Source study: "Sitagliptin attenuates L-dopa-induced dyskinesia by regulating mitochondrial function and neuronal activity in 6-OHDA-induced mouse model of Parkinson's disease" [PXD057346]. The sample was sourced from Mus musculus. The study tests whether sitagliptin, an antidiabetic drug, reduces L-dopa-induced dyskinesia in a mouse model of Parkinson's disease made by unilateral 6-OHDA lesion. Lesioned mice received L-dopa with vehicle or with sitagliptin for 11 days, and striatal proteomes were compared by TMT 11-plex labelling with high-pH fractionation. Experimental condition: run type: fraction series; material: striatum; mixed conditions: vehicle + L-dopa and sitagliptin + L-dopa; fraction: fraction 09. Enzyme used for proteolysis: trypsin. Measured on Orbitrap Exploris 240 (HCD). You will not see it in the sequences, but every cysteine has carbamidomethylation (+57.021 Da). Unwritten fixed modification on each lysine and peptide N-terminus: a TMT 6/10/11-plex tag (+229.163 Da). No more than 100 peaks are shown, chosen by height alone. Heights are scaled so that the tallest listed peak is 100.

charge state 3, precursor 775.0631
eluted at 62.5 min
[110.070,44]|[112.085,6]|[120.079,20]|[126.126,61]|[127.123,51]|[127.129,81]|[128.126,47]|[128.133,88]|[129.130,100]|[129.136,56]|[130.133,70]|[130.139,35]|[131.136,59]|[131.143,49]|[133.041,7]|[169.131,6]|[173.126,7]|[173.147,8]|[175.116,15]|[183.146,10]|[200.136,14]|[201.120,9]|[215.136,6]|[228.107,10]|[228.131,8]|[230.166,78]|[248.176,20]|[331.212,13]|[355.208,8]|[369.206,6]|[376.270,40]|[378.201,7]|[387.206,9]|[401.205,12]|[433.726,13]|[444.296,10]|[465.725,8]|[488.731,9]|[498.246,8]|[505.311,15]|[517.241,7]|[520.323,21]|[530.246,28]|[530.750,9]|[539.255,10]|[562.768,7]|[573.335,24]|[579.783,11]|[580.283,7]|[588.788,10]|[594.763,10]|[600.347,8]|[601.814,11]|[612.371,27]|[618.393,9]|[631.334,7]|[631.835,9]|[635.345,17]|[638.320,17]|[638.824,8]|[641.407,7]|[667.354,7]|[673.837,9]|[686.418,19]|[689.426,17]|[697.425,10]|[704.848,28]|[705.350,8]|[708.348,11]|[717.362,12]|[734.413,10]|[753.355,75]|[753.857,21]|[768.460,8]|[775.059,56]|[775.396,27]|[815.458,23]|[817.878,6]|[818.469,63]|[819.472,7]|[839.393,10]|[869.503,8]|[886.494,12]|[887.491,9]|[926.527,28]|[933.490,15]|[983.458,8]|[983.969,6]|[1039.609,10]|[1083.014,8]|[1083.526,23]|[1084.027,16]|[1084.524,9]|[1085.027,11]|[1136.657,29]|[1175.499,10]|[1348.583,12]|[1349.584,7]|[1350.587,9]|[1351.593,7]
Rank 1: TLEIEACRGMN(deam)EALEK (0.99)
Elemental formula: C92[13C]8H169N23[15N]2O33S2
Calculated monoisotopic mass: 2322.1965 Da
Error: -12.5 ppm
Matched intensity: 61%
Bond coverage: 13 of 15
Organism: Mus musculus
Observed mass: 2322.167 Da
Peaks accounted for:
ion	m/z
imm. R-NH3	112.085
reporter	126.126
reporter	127.123
reporter	127.129
reporter	128.126
reporter	128.133
reporter	129.130
reporter	129.136
reporter	130.133
reporter	130.139
reporter	131.136
reporter	131.143
imm. C(cam)	133.041
intact tag	230.166
b1	331.212
y1	376.270
b2	444.296
y2	505.311
b3	573.335
b8²⁺	601.814
y3	618.393
b4	686.418
y4	689.426
b11²⁺	753.355
b11²⁺ isotope	753.857
prec³⁺	775.059
prec³⁺ isotope	775.396
b5	815.458
b12²⁺	817.878
y5	818.469
y5 isotope	819.472
b6	886.494
b6 isotope	887.491
y6	933.490